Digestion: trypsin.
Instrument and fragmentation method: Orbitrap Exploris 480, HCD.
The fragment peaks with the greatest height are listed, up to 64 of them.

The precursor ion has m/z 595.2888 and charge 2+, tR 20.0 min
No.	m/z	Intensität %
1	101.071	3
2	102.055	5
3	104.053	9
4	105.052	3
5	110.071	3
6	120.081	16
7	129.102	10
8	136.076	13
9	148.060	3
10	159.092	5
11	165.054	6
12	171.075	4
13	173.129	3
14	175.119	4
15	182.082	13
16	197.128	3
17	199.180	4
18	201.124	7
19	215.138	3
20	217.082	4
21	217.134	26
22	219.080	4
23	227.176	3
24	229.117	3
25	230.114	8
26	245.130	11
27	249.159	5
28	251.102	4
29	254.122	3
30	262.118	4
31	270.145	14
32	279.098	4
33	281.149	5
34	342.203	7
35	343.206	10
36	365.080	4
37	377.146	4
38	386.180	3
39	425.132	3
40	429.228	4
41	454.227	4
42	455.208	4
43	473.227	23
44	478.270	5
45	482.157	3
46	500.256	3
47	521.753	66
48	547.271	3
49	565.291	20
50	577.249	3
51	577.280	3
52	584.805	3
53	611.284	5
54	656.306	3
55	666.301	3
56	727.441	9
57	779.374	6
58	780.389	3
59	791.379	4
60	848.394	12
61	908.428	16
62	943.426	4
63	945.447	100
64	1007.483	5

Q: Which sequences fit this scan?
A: FPPGMEEQVR - highly likely

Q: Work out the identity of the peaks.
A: 175.119 is y1, 791.379 is y6, 848.394 is y7, 945.447 is y8, 473.227 is y8(2+), 521.753 is y9(2+), 245.130 is b2, 217.134 is a2, 101.071 is immonium Q, 102.055 is immonium E, 104.053 is immonium M, 120.081 is immonium F

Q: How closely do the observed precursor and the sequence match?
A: Theoretical m/z = 595.2871, thus error = +2.8 ppm.

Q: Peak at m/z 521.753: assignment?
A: m/z 521.753: y9(2+), the last 9 residues (PPGMEEQVR), charge 2+.

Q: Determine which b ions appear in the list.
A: b2.